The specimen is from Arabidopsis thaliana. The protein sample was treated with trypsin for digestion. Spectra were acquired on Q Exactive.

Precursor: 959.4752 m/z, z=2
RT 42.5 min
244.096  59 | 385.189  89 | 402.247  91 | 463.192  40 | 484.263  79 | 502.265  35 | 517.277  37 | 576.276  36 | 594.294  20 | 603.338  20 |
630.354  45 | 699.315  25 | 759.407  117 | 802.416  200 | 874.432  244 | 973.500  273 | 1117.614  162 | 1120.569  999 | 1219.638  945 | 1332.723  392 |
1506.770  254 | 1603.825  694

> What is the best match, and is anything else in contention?
ENAPC(pam)IVFVDEIDAVGR
Assignment confidence: 0.90

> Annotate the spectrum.
1120.569 is y10, 1219.638 is y11, 1603.825 is y14, 1332.723 is y12, 973.500 is y9, 1506.770 is y13, 874.432 is y8, 802.416 is y14^2, 759.407 is y7, 402.247 is y4, 484.263 is internal-PC(pam)IV, 244.096 is b2, 517.277 is y5, 699.315 is b6

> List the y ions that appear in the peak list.
y4, y5, y7, y8, y9, y10, y11, y12, y13 and y14.

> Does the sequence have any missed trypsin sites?
The peptide contains none.